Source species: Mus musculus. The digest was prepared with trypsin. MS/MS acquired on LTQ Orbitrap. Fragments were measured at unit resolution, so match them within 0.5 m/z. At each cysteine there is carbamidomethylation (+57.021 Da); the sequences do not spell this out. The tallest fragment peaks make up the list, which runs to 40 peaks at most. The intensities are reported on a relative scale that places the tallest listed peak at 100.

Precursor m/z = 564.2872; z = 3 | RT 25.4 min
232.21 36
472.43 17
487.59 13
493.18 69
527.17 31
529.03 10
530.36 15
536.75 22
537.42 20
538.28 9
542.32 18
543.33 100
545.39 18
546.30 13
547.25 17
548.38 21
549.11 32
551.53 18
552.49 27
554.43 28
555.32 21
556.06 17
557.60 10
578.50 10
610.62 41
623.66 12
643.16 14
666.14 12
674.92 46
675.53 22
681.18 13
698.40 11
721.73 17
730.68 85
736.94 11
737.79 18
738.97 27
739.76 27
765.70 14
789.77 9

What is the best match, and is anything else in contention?
LTKEFSVYM[Oxidation]TKDGR
ID confidence: 0.99

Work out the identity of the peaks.
b12 2+ 730.68 | y8 2+ or y12 3+ 493.18 | y11 2+ 674.92 | y10 2+ 610.62 | y2 232.21 | y12 2+ 738.97 | y9 2+ 536.75 | b4 472.43 | y13 2+ 789.77